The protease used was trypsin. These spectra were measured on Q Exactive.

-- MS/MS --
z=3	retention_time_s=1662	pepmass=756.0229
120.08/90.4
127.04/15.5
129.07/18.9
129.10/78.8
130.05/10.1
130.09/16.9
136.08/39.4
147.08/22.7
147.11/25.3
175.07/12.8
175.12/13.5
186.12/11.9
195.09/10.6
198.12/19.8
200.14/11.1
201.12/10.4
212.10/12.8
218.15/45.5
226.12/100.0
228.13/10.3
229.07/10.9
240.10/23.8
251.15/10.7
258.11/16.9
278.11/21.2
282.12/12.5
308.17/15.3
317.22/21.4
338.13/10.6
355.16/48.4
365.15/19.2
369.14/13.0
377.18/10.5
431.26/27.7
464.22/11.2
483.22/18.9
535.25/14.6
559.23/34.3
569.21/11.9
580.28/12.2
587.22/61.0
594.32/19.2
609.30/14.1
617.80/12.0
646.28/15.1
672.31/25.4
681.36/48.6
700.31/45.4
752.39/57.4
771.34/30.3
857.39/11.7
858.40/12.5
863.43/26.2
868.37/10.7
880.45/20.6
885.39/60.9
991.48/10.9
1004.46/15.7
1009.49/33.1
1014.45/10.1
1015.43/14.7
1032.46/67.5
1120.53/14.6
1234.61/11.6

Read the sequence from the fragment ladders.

From precursor m/z 756.0229 and charge 3+, the neutral mass comes to 2265.047 Da.

y series from the C-terminal end, starting value H2O + H+ (19.018):
y1 147.11: +128.09 = K
y2 218.15: +71.04 = A
y3 317.22: +99.07 = V
y4 431.26: +114.04 = N
y5 594.32: +163.06 = Y
y6 681.36: +87.04 = S
y7 752.39: +71.03 = A
y8 880.45: +128.06 = Q
y9 1009.49: +129.04 = E
y11 1234.61: +225.12 = perhaps P + Q (order unknown)
From the final y ion to the full peptide (MH+): 1031.44 = a gap, left open

b ions in order from the N-terminus, measured from a proton (1.007):
b2 175.07: +174.06 = perhaps A + C, or S + S (order unknown)
b ion 587.22: +412.15 = a gap, left open
b ion 700.31: +113.09 = L/I
b ion 771.34: +71.03 = A
b ion 885.39: +114.05 = N
b ion 1032.46: +147.07 = F

Sequence with mass gaps: {174.06}{412.15}LANF{225.12}EQASYNVAK. L stands for leucine or isoleucine, which have the same mass.

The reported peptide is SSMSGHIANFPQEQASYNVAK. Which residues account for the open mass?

174.06: SS, 174.064 by calculation
412.15: MSGH, 412.153 by calculation
225.12: PQ, 225.111 by calculation
Its calculated mass is 2265.048 Da, and the precursor gives 2265.047.

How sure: 99%
Peak identities: 120.08 is F immonium, 129.10 is y1-H2O, 130.09 is y1-NH3, 136.08 is Y immonium, 147.08 is a2, 147.11 is y1, 175.07 is b2, 195.09 is internal GH, 198.12 is internal PQ-CO, 200.14 is y2-H2O, 201.12 is y2-NH3, 218.15 is y2, 226.12 is internal PQ, 240.10 is internal QE-H2O, 251.15 is internal HI, 258.11 is internal QE, 278.11 is a3, 282.12 is internal SGH, 308.17 is internal GHI, 317.22 is y3, 355.16 is internal PQE, 365.15 is internal SYN, 377.18 is internal YNV, 431.26 is y4, 464.22 is internal SYNV, 483.22 is internal PQEQ, 559.23 is a6, 569.21 is b6-H2O, 587.22 is b6, 594.32 is y5, 609.30 is y11-NH3^2+, 617.80 is y11^2+, 672.31 is a7, 681.36 is y6, 700.31 is b7, 752.39 is y7, 771.34 is b8, 857.39 is a9, 858.40 is a9 isotope, 863.43 is y8-NH3, 868.37 is b9-NH3, 880.45 is y8, 885.39 is b9, 991.48 is y9-H2O, 1004.46 is a10, 1009.49 is y9, 1014.45 is b10-H2O, 1015.43 is b10-NH3, 1032.46 is b10, 1120.53 is y10-NH3, 1234.61 is y11